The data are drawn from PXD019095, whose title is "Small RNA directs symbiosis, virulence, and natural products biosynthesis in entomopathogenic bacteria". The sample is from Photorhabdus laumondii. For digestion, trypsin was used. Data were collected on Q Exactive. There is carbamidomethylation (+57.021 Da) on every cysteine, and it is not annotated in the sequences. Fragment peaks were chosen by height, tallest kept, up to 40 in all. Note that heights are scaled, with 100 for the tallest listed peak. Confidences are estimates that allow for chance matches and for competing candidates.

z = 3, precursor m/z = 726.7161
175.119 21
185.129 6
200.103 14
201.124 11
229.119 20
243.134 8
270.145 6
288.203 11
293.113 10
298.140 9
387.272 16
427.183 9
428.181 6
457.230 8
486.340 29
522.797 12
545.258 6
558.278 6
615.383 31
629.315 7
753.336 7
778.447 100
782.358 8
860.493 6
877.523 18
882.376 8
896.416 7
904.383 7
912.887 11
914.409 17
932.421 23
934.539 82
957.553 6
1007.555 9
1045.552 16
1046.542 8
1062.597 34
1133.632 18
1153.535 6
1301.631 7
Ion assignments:
175.119: y1
288.203: y2
387.272: y3
486.340: y4
615.383: y5
778.447: y6
877.523: y7
934.539: y8
1062.597: y9
1133.632: y10
229.119: b2
457.230: b4
558.278: b5
629.315: b6
932.421: b9
1301.631: b13
860.493: y7-NH3
522.797: y9-H2O^2
914.409: b9-H2O
201.124: a2
185.129: internal-LA
200.103: internal-AQ
243.134: internal-EL
293.113: internal-YE
Top hit: LDLDTASSELAQGVYEVVLR
Match confidence: 0.99
Runners-up: none
Modifications: none | Molecular formula: C95H156N24O34 | Calculated mass: 2177.1216 Da | Error: +2.2 ppm | Share of listed intensity explained: 80% | Bonds covered: 15 of 19 | Source protein: Protein-export protein SecB (secB, Q7MY53) | Location: 42-61 | Measured neutral mass: 2177.126 Da